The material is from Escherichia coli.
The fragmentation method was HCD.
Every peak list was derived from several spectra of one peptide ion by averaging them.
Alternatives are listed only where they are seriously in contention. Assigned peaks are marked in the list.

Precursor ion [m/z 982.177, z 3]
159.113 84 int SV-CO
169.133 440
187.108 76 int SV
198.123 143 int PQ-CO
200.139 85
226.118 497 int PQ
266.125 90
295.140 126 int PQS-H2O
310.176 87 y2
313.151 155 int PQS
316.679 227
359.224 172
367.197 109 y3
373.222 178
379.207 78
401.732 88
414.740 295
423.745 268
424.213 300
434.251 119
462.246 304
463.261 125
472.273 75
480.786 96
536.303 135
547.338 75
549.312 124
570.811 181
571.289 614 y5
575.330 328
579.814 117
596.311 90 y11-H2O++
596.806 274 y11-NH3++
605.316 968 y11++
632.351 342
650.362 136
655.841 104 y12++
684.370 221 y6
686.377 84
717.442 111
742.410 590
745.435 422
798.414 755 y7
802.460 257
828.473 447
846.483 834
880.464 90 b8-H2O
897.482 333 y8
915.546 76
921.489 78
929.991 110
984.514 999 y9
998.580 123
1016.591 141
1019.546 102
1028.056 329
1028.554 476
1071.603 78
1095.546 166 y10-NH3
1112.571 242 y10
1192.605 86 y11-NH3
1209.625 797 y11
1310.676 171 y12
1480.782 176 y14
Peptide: MLTERAVPVC(cam)GHLGLTPQSVNIFGGYK
Chance of being right: 0.90
Lower-ranked matches: nothing close
Calculated mass: 2943.5099 Da
Share of listed intensity explained: 46%
From protein: 3-methyl-2-oxobutanoate hydroxymethyltransferase (panB, P31057)
Location: 125-151
Protein's organism: Escherichia coli
Order not shown by the fragments: M1-L13, G14-L15, F23-G24, Y26-K27